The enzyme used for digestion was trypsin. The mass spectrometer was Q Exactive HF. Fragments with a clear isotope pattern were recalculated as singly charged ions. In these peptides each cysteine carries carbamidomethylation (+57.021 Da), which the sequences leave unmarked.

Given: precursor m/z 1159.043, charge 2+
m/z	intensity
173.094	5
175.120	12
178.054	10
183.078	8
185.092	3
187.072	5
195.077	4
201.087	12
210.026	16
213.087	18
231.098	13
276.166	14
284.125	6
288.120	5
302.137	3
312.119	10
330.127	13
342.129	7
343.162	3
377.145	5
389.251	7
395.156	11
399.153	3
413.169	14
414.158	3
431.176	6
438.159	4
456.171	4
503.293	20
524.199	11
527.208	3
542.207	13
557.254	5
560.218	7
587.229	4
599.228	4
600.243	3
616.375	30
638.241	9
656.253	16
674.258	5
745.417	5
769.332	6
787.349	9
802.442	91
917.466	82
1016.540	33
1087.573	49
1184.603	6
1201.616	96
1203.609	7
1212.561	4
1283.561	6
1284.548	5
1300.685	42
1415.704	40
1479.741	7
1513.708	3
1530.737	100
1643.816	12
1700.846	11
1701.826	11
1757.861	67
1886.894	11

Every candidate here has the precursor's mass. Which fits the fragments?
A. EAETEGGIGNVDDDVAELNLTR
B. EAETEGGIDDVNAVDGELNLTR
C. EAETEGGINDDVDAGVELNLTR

The answer is B.

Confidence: firm, 99%
Fragment annotation:
ion	m/z
a2	173.094
y1	175.120
b2-H2O	183.078
int. EG	187.072
b2	201.087
int. ET-H2O	213.087
int. ET	231.098
y2	276.166
int. TEG	288.120
a3	302.137
b3-H2O	312.119
b3	330.127
int. GGID	343.162
y3	389.251
b4-H2O	413.169
b4	431.176
y4	503.293
b5-H2O	542.207
b5	560.218
b6-H2O	599.228
y5	616.375
b7-H2O	656.253
b7	674.258
y6	745.417
b8-H2O	769.332
b8	787.349
y7	802.442
y8	917.466
y9	1016.540
y10	1087.573
y11-NH3	1184.603
y11	1201.616
y12	1300.685
y13	1415.704
y14-NH3	1513.708
y14	1530.737
y15	1643.816
y16	1700.846
y17	1757.861
y18	1886.894